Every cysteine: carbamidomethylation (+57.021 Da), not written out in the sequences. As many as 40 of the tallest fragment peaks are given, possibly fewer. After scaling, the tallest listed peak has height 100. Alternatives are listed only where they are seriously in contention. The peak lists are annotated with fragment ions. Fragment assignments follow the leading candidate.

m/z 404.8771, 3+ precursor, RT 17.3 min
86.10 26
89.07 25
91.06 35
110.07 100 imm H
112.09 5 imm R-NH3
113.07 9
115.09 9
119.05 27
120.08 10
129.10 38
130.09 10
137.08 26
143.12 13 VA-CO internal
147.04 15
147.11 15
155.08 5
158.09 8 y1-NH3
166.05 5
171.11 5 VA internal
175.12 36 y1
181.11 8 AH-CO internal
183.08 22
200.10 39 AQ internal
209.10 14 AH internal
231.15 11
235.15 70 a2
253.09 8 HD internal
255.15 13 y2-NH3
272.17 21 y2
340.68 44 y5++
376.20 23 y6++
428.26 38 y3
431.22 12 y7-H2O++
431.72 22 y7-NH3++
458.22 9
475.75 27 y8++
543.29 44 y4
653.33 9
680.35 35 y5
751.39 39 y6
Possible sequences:
#1 YVAQAHDK[+27.9949]PR (90%)
Molecular formula: C53H81N17O16; Error: +3.9 ppm; Explained intensity: 67%; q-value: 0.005; Protein match: Heat shock protein 75 kDa, mitochondrial (TRAP1, Q12931); Protein's organism: Homo sapiens; Neutral mass: 1211.609 Da

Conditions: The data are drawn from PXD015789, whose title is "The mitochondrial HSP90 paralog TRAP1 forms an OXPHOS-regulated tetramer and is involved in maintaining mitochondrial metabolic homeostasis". The sample was sourced from Homo sapiens. Experimental condition: strain: HEK293T; material: mitochondrial lysate pull-down; treatment: bait: TRAP1 ΔStrap (hyperactive ATPase). Cleaved with trypsin. The instrument in this experiment was Q Exactive; ions were fragmented by HCD.